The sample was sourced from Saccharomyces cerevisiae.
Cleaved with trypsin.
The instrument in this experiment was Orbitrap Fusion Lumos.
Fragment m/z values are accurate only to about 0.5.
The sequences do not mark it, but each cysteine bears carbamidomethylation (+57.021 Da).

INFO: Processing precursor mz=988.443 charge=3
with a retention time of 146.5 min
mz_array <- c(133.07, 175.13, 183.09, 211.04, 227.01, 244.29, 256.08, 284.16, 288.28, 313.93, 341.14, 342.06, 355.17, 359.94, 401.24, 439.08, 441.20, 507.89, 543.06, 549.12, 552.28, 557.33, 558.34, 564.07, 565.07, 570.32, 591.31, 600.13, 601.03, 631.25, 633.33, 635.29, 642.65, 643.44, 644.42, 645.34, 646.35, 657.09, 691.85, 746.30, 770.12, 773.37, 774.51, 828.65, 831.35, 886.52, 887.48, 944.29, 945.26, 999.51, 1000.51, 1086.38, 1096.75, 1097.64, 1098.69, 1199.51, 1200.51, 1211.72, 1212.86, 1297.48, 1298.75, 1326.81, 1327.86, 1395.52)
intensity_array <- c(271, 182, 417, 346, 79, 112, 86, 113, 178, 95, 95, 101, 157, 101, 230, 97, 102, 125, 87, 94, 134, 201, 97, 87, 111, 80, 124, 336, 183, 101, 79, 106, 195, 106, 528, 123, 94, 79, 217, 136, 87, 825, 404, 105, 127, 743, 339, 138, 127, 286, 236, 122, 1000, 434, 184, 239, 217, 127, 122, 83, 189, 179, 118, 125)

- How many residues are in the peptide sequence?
  It contains 26 residues.

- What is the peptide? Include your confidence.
  1. IPGEAYDS(ph)EAS(ph)DIEDDPLIESGVILR - 98%

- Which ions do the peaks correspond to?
  175.13 y1 | 183.09 a2 | 211.04 b2 | 288.28 y2 | 401.24 y3 | 549.12 y10 2+ | 557.33 y5 | 558.34 y5 13C | 631.25 b6 | 644.42 y6 | 645.34 y6 13C | 746.30 b7 | 773.37 y7 | 774.51 y7 13C | 886.52 y8 | 887.48 y8 13C | 944.29 b9-H3PO4 | 999.51 y9 | 1096.75 y10 | 1097.64 y10 13C | 1199.51 y21-H3PO4 2+ | 1211.72 y11 | 1212.86 y11 13C | 1297.48 b12-H3PO4 | 1326.81 y12 | 1327.86 y12 13C | 1395.52 b12 or b25 2+